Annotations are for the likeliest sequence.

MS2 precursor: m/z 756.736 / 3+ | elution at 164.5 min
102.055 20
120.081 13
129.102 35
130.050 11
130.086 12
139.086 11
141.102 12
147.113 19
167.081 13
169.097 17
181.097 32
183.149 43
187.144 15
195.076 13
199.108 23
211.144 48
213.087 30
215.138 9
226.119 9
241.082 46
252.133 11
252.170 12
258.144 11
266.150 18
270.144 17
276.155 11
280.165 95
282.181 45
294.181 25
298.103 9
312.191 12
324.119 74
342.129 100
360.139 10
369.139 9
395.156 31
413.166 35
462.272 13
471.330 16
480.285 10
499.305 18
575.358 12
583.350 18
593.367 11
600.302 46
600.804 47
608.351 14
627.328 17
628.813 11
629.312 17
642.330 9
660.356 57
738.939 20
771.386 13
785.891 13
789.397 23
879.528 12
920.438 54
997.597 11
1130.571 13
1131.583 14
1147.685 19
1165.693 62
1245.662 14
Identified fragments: y1 +K = 147.113 | y4 +PVK = 471.330 | y9 = 997.597 | y9(2+) = 499.305 | y11 +PA = 1165.693 | y11(2+) = 583.350 | y14(2+) +PTI = 738.939 | y17(2+) +PLA = 879.528 | y1-H2O = 129.102 | y1-NH3 = 130.086 | y11-H2O = 1147.685 | b2-H3PO4 = 241.082 | b3-H3PO4 = 342.129 | b4-H3PO4 = 413.166 | int. TAP-H2O = 252.133 | int. PAP = 266.150 | int. TAP = 270.144 | int. APL = 282.181 | int. PTI-H2O = 294.181 | int. PTI = 312.191 | int. PLAPTI = 593.367 | E immonium = 102.055
Suggested sequence: [Acetyl]-S[Phospho]ETAPLAPTIPAPAEKTPVKK
Estimated probability: 60%
Other possibilities: [Acetyl]-SET[Phospho]APLAPTIPAPAEKTPVKK [25%]
Too few site-determining ions to place the modification firmly.
From protein: Histone H1.3 (H1-3, P16402) | Location: 2-22

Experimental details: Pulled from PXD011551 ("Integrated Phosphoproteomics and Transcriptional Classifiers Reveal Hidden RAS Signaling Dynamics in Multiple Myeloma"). Organism of origin: Homo sapiens. Conditions of this sample: health: multiple myeloma; strain: AMO-1; extract: phosphopeptide enrichment (Fe3+-IMAC). Protein digestion was performed with trypsin. Setup: Q Exactive Plus, HCD.